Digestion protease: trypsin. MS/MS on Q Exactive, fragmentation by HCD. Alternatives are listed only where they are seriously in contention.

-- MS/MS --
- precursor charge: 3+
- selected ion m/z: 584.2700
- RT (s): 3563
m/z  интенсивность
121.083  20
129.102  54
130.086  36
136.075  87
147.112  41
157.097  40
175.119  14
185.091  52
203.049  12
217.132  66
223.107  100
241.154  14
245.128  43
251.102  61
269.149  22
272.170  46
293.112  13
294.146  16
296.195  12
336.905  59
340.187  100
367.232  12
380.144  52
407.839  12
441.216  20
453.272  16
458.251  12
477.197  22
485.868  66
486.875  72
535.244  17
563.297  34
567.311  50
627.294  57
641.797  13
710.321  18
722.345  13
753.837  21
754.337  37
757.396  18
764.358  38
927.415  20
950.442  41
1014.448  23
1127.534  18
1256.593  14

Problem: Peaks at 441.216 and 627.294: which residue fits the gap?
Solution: The gap equals 186.078 and corresponds to tryptophan (W), which has a residue mass of 186.079.

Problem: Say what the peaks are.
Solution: y1-H2O at 129.102; y1-NH3 at 130.086; immonium Y at 136.075; y1 at 147.112; a2 at 217.132; b2 at 245.128; y2 at 294.146; internal SYE at 380.144; y3 at 441.216; internal PSYE at 477.197; y12+++ at 535.244; y4-CH4SO at 563.297; y4 at 627.294; y10++ at 710.321; y11++ at 753.837; y11++ isotope at 754.337; y5 at 764.358; y6 at 927.415; y7 at 1014.448; y8 at 1127.534

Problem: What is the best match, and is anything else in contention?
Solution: FPSYELSYHWFM[+15.9949]K - 0.99